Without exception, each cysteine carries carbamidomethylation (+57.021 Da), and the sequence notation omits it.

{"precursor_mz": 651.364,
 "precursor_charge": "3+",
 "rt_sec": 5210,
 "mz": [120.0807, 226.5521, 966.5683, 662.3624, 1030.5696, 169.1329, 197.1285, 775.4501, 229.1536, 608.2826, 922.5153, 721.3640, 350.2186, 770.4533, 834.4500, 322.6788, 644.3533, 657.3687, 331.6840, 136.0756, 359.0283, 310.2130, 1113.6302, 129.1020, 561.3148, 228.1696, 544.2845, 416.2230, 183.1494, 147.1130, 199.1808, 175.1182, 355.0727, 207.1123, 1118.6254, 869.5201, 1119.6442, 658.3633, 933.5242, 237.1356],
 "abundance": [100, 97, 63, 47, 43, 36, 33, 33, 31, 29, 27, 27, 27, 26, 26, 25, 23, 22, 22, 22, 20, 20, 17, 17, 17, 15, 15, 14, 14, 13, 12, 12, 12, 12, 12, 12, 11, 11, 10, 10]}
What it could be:
* HVLPNTIFPVLIQASM(ox)R [99%]
Modifications: oxidation on M16; Molecular formula: C89H146N24O23S; Explained intensity: 71%; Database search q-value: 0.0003; Species: Fervidobacterium changbaicum
Annotated peaks: {"y1": 175.1182, "y5": 608.2826, "y6": 721.3640, "y7": 834.4500, "y8": 933.5242, "y9": 1030.5696, "b2": 237.1356, "b3": 350.2186, "b5": 561.3148, "b6": 662.3624, "b6++": 331.6840, "b7": 775.4501, "b8": 922.5153, "b10": 1118.6254, "y4-CH4SO": 416.2230, "y6-CH4SO": 657.3687, "y7-CH4SO": 770.4533, "y8-CH4SO": 869.5201, "y9-CH4SO": 966.5683, "b5-NH3": 544.2845, "b6-H2O": 644.3533, "b6-H2O++": 322.6788, "internal PV-CO": 169.1329, "internal PV": 197.1285, "internal VLP": 310.2130, "immonium F": 120.0807}

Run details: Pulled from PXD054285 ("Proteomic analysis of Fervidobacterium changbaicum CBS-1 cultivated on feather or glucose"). Organism of origin: Fervidobacterium changbaicum. Sample conditions: strain: CBS-1; genome: CP026721. The sample was digested using trypsin. The peptides were measured on Orbitrap Exploris 480.